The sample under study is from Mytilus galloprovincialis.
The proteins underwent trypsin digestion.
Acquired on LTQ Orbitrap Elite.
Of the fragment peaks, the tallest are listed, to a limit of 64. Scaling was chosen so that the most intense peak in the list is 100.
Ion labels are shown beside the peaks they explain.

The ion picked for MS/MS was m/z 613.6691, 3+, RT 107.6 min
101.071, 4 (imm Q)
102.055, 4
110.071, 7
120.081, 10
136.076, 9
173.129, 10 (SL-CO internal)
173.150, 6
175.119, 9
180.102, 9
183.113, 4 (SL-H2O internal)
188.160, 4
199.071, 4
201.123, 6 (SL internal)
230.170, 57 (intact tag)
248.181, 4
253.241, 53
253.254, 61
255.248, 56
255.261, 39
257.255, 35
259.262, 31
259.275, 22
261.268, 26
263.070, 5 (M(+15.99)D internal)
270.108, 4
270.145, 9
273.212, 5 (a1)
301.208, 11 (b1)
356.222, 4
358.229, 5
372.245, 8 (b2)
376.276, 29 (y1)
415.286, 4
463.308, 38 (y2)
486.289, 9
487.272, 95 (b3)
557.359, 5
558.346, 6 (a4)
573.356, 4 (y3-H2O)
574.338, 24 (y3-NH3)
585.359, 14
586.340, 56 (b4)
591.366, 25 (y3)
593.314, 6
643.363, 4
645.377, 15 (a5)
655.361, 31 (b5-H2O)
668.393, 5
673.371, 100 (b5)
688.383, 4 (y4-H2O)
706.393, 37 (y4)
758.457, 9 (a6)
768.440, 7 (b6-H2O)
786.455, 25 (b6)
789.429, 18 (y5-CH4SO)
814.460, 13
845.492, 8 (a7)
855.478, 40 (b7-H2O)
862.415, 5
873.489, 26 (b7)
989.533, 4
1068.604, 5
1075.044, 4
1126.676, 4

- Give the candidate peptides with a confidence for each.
  (+229.16)-AADVSLSLM(+15.99)DQSK(+229.16) (99%)

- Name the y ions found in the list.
  y1, y2, y3 and y4.

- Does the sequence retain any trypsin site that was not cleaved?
  Missed sites: 0.

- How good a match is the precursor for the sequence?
  The calculated m/z equals 613.6693; accordingly, the error equals -0.3 ppm.

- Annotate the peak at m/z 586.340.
  You are looking at b4 at m/z 586.340, which corresponds to the first 4 residues (AADV), charge 1+.